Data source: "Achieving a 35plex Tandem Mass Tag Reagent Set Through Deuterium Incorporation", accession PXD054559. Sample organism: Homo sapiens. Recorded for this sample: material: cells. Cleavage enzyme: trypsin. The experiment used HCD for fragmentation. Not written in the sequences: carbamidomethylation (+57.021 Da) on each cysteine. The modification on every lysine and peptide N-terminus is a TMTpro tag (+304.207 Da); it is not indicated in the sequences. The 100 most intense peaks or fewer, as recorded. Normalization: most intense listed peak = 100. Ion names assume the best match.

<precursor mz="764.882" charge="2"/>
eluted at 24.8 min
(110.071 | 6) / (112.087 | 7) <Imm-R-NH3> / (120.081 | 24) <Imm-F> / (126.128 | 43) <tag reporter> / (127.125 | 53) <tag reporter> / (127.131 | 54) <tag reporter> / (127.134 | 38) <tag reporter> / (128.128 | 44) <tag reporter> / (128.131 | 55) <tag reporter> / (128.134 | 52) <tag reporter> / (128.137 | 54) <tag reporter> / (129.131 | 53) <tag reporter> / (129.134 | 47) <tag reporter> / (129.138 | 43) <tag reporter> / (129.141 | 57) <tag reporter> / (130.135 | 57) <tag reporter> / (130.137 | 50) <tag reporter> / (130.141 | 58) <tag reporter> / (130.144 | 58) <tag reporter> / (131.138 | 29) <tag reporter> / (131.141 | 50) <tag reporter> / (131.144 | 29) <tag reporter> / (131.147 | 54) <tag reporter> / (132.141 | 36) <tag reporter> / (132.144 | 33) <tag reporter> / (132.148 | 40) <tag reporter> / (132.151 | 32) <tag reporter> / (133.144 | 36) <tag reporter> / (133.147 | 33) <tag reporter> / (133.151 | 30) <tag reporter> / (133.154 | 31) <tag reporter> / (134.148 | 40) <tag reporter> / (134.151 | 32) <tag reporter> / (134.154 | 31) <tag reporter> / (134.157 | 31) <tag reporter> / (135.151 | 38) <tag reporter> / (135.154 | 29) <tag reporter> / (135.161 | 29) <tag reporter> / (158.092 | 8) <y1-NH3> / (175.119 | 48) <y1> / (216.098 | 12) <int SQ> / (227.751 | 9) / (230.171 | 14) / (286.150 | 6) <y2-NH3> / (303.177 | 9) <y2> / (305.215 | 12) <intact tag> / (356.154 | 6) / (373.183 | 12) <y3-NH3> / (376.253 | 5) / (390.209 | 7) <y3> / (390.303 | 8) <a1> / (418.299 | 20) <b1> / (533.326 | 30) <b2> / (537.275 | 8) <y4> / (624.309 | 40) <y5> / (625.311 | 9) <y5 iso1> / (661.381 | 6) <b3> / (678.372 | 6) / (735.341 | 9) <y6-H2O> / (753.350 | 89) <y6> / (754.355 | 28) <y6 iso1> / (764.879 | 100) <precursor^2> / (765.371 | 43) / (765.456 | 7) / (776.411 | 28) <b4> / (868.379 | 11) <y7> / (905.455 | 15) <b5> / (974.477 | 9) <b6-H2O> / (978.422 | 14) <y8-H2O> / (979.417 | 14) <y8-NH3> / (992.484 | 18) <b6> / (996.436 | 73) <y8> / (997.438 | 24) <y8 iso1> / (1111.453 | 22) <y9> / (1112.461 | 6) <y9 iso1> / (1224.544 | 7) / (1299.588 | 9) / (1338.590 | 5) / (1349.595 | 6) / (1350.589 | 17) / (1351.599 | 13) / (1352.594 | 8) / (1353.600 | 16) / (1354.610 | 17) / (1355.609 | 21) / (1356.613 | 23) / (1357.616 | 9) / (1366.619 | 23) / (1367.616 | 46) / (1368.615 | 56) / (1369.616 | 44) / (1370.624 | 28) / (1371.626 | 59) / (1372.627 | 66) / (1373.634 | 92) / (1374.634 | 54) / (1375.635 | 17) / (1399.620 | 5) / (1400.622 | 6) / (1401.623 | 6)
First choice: LDQDESFSQR, probability 99%
Modifications: only the fixed ones; Elemental formula: C58[13C]7H102N16[15N]2O24; Matched intensity: 75%; Cleavages seen: 9 of 9; Protein match: Apoptotic protease-activating factor 1 (APAF1, O14727); Residues: 206-215; Protein's organism: Homo sapiens